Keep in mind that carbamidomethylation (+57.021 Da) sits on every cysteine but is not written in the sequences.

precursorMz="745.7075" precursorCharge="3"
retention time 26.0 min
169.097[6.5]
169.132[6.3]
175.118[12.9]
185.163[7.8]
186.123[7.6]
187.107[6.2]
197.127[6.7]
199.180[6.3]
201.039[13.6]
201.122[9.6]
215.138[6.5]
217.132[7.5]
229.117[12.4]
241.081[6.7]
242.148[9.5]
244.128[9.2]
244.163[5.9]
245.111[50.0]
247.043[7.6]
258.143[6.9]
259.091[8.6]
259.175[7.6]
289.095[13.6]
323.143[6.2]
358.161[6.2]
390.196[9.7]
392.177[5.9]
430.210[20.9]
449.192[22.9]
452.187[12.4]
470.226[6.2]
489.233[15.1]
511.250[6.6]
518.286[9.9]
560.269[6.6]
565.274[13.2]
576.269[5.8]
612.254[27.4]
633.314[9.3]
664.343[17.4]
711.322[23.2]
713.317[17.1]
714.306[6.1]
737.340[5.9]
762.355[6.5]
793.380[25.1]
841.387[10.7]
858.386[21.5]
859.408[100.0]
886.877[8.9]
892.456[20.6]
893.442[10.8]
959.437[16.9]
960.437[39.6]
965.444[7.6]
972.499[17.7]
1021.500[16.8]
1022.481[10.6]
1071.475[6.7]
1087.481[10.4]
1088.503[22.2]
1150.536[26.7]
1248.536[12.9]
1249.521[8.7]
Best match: GQHEIVEVEEILPEDKNEK 0.50 / GQHEIVEVEEIIPEDKNEK 0.50
These differ only by I and L, which have the same mass.
Precursor neutral mass: 2234.101 Da
Matched peaks for the first candidate: 390.196 y3, 518.286 y4, 633.314 y5, 762.355 y6, 859.408 y7, 430.210 y7(2+), 972.499 y8, 323.143 b3, 452.187 b4, 565.274 b5, 664.343 b6, 793.380 b7, 892.456 b8, 1021.500 b9, 511.250 b9(2+), 1150.536 b10, 258.143 y2-H2O, 358.161 int. EVE, 470.226 int. PEDK

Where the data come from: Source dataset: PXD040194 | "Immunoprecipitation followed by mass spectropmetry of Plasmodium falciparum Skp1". Source species: Plasmodium falciparum 3D7. Saponin-isolated asexual parasites lysed in NP-40 buffer; GFP-Trap immunoprecipitation; SDS elution, short-stacked SDS-PAGE band, in-gel trypsin digestion; LC-MS/MS on Q Exactive HF with HCD fragmentation; Proteome Discoverer/Sequest HT results. Enzymatic digestion was performed using trypsin. Instrument used: Q Exactive HF. Fragmentation used: HCD.